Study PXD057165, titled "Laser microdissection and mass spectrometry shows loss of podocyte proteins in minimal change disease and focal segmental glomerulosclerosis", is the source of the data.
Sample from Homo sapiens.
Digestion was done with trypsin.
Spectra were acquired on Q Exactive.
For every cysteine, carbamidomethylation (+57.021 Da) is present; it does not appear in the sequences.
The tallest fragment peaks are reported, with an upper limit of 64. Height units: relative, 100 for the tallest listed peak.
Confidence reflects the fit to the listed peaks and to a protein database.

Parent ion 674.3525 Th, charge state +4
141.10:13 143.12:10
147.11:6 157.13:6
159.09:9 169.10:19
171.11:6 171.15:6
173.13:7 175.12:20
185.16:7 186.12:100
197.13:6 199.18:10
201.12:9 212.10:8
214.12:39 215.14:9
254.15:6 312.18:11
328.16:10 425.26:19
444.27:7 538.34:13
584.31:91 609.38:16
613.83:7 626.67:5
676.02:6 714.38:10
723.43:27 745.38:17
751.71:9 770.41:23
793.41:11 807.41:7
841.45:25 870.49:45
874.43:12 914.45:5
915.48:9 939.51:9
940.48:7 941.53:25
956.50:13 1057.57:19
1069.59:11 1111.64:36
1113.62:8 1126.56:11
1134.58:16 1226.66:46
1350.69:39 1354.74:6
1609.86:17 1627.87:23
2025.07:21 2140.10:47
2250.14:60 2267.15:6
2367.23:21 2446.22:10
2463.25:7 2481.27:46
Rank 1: NVNVQN[+0.9840]FHISWKDGLAFNALIHR
Est. probability: 0.85
Alternative assignments: NVNVQ[+0.9840]NFHISWKDGLAFNALIHR, probability 0.10
The fragments leave the site open.
Molecular formula: C123H184N36O33
Mass error: -0.7 ppm
Intensity explained: 63%
Protein match: Alpha-actinin-4 (ACTN4, O43707)
Protein's organism: Homo sapiens
Precursor neutral mass: 2693.381 Da
Peak identities, assuming the first:
141.10:13 [n/a] 143.12:10 [GL-28 internal]
147.11:6 [n/a] 157.13:6 [n/a]
159.09:9 [imm(W)] 169.10:19 [n/a]
171.11:6 [GL internal] 171.15:6 [n/a]
173.13:7 [IS-28 internal] 175.12:20 [y(1)]
185.16:7 [n/a] 186.12:100 [a(2)]
197.13:6 [n/a] 199.18:10 [n/a]
201.12:9 [IS internal] 212.10:8 [n/a]
214.12:39 [b(2)] 215.14:9 [n/a]
254.15:6 [n/a] 312.18:11 [y(2)]
328.16:10 [b(3)] 425.26:19 [y(3)]
444.27:7 [n/a] 538.34:13 [y(4)]
584.31:91 [n/a] 609.38:16 [y(5)]
613.83:7 [y(11)(2+)] 626.67:5 [y(16)(3+)]
676.02:6 [n/a] 714.38:10 [n/a]
723.43:27 [y(6)] 745.38:17 [n/a]
751.71:9 [n/a] 770.41:23 [n/a]
793.41:11 [n/a] 807.41:7 [n/a]
841.45:25 [n/a] 870.49:45 [y(7)]
874.43:12 [n/a] 914.45:5 [n/a]
915.48:9 [n/a] 939.51:9 [y(16)(2+)]
940.48:7 [n/a] 941.53:25 [y(8)]
956.50:13 [n/a] 1057.57:19 [n/a]
1069.59:11 [n/a] 1111.64:36 [y(10)]
1113.62:8 [n/a] 1126.56:11 [b(20)-18(2+)]
1134.58:16 [y(19)(2+)] 1226.66:46 [y(11)]
1350.69:39 [n/a] 1354.74:6 [y(12)]
1609.86:17 [y(14)-18] 1627.87:23 [y(14)]
2025.07:21 [y(17)] 2140.10:47 [y(18)]
2250.14:60 [y(19)-18] 2267.15:6 [n/a]
2367.23:21 [y(20)] 2446.22:10 [n/a]
2463.25:7 [y(21)-18] 2481.27:46 [y(21)]